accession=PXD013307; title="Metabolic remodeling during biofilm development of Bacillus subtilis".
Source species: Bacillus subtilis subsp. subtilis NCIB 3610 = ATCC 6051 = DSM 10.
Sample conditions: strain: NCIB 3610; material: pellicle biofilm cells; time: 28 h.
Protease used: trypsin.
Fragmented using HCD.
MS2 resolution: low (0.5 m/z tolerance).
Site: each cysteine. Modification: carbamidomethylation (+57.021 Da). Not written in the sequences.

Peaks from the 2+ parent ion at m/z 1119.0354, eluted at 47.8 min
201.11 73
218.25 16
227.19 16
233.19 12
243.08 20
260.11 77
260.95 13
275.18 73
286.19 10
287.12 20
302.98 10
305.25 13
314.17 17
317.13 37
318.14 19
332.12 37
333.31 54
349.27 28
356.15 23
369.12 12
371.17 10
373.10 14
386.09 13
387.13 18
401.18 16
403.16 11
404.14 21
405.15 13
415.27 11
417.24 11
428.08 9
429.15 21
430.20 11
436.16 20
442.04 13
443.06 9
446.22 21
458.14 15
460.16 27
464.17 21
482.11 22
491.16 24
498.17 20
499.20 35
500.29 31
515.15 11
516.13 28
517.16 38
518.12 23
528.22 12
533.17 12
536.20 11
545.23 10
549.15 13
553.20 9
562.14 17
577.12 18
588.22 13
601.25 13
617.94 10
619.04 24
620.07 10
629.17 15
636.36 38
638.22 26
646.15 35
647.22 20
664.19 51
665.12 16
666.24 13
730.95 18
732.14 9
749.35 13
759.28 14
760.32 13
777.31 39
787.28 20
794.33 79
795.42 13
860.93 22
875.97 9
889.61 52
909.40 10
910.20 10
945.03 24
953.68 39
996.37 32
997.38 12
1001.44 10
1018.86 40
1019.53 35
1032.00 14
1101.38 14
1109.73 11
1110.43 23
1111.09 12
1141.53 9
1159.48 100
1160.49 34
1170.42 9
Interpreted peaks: b2 201.11, y3 275.18, b3-H2O 314.17, b3 332.12, y4-H2O 386.09, y4-NH3 387.13, y4 404.14, b4-H2O 442.04, b4 460.16, y5 491.16, b5-H2O 499.20, b5 517.16, y6 638.22, b6-H2O 646.15, b6 664.19, b6 M+1 665.12, y13++ 730.95, a7 749.35, b7-H2O 759.28, b7 777.31, y14++ 787.28, y7 794.33, y7 M+1 795.42, y15++ 860.93, y16++ 889.61, y8 909.40, y17++ 953.68, y9 996.37, y9 M+1 997.38, y18++ 1018.86, y10 1159.48, y10 M+1 1160.49
Ranked matches:
* SLMQGFIVSDYSDRFSEGAK (prob. 0.99)
PTMs: none; Calculated mass: 2236.0470 Da; Mass error: +4.1 ppm; Intensity explained: 47%; Bonds covered: 14 of 19; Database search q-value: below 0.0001; Organism: Bacillus subtilis; Neutral mass: 2236.056 Da